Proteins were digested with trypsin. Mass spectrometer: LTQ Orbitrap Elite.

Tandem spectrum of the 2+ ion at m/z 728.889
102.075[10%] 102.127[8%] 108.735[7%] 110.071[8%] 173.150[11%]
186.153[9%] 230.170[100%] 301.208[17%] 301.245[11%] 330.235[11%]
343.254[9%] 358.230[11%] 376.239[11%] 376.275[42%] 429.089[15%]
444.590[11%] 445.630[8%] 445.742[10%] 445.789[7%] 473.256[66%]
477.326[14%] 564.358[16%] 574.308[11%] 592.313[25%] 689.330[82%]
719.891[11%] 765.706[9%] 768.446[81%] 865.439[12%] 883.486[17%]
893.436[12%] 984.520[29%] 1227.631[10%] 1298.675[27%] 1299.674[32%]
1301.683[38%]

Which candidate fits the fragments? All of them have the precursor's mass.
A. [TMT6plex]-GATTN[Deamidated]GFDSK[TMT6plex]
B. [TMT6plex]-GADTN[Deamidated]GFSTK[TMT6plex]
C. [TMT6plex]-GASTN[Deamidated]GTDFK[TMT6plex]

The peptide is [TMT6plex]-GADTN[Deamidated]GFSTK[TMT6plex] (B). Compare the matched b and y ions: 2 for A, 11 for B and 2 for C.

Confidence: high, 98%
Ions assigned:
tag ion	230.17
a2	330.24
b2	358.23
y1	376.28
b3	473.26
y2	477.33
y3	564.36
b4	574.31
b5	689.33
precursor-H2O 2+	719.89
y5	768.45
y6	883.49
b7	893.44
y7	984.52